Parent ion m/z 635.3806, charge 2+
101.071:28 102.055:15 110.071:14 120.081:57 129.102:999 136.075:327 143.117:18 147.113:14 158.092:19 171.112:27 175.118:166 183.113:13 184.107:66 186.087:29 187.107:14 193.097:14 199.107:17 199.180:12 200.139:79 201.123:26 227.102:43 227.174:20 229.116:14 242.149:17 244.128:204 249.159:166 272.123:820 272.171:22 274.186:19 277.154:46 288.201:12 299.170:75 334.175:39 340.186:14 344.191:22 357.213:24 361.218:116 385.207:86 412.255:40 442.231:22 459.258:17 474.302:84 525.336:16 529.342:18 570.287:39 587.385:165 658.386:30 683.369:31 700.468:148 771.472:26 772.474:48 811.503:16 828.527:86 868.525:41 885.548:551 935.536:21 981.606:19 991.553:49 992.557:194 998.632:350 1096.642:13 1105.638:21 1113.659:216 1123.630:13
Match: [Carbamidomethyl]-VDIGQILISVR (confidence 85%) or another sequence or form (confidence 15%)
PTMs: carbamidomethylation on the N-terminus | Calculated mass: 1268.7452 Da | Error: +1.1 ppm | Matched intensity: 76% | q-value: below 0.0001 | Order not fixed by the main ion series: none
Peaks accounted for:
101.071,Q immonium
129.102,a1
143.117,IG-CO internal
158.092,y1-NH3
171.112,IG internal
175.118,y1
183.113,IS-H2O internal
186.087,GQ internal
187.107,SV internal
199.180,IL-CO internal
201.123,IS internal
227.174,IL internal
229.116,DI internal
242.149,QI internal
244.128,a2
272.123,b2
274.186,y2
299.170,IGQ internal
344.191,y3-NH3
357.213,a3
361.218,y3
385.207,b3
412.255,IGQI internal
442.231,b4
474.302,y4
570.287,b5
587.385,y5
683.369,b6
700.468,y6
811.503,y7-NH3
828.527,y7
868.525,y8-NH3
885.548,y8
981.606,y9-NH3
998.632,y9
1113.659,y10

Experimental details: Taxon: Phaeodactylum tricornutum. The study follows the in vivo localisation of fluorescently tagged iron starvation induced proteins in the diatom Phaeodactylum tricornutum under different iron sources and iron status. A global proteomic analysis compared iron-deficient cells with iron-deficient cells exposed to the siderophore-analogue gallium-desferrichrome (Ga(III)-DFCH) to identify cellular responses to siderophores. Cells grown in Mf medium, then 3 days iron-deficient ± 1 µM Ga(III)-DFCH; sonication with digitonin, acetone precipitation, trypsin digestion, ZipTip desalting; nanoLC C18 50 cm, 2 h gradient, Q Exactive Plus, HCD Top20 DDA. Protease: trypsin. MS used: Q Exactive Plus.